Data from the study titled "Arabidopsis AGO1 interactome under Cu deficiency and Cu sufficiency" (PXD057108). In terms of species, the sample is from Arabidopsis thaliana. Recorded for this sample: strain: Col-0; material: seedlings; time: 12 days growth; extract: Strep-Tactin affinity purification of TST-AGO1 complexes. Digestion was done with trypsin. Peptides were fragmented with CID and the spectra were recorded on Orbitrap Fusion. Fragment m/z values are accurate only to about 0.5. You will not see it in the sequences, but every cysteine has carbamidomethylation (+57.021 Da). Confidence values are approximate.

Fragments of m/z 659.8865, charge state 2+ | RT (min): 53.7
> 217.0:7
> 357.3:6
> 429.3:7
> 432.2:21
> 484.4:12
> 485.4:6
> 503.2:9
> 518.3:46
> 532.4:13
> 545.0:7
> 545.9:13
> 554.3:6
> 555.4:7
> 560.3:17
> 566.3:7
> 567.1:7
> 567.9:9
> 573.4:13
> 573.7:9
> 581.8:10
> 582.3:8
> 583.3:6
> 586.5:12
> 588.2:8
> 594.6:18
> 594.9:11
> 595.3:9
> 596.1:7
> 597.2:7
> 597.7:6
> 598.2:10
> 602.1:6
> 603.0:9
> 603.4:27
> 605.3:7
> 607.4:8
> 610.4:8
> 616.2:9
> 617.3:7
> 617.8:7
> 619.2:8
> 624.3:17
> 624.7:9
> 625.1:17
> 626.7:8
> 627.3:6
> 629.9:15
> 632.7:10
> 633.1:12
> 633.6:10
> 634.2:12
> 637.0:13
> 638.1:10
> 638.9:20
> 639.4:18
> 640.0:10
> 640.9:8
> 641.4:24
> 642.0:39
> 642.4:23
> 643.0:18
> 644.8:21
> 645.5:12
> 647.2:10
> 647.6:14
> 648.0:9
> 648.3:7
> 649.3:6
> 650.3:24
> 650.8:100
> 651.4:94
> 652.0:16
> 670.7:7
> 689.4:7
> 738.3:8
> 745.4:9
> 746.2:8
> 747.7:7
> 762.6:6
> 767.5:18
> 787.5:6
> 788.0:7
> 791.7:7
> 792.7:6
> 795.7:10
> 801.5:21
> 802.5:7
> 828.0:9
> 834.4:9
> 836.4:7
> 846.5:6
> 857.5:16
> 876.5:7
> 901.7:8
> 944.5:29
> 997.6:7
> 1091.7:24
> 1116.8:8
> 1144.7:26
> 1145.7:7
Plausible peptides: {"LPFSSLRPVFR": "very strong, 99%"}
Mods: none; Measured neutral mass: 1317.758 Da; Order not fixed by the main ion series: P2-S5, P8-V9
What each peak is:
* 518.3 = y4
* 787.5 = y6
* 603.4 = y10^2
* 532.4 = b5
* 645.5 = b6
* 801.5 = b7
* 997.6 = b9
* 1144.7 = b10
* 857.5 = y7-NH3
* 944.5 = y8-NH3
* 1091.7 = y9-NH3
* 627.3 = b6-H2O
* 650.8 = p-H2O^2
* 802.5 = b7 isotope
* 1145.7 = b10 isotope